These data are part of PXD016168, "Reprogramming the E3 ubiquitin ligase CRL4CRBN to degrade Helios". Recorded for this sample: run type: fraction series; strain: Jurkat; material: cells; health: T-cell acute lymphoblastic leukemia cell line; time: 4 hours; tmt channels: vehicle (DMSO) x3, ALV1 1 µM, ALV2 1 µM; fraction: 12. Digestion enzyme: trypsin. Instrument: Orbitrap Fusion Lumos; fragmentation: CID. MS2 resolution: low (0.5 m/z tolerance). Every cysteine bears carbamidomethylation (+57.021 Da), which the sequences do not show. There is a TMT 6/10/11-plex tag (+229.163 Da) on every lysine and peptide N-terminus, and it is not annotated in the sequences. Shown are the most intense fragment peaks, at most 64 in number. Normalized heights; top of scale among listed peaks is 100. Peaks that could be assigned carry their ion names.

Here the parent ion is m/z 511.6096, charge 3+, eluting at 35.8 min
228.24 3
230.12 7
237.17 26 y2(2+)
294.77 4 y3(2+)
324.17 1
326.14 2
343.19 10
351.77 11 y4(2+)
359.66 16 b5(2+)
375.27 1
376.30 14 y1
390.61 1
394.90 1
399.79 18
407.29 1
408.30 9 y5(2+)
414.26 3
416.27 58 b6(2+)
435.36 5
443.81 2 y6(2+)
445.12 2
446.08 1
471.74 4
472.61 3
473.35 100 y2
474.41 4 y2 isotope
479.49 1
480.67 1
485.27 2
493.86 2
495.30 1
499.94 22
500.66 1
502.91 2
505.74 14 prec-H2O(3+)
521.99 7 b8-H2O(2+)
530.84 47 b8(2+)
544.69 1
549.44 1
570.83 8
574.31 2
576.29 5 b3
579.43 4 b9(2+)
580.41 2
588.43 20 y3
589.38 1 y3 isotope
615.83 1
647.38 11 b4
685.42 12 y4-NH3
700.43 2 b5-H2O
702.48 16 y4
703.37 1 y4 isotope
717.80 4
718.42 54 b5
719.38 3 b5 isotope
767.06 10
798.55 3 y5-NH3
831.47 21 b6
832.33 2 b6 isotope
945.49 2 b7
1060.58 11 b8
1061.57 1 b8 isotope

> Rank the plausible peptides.
CGEAALNDPK
Est. probability: 99%
Next best: none

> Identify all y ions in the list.
y1, y2, y3, y4, y5 and y6.

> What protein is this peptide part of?
Cullin-1 (CUL1, Q13616), residues 355 to 364.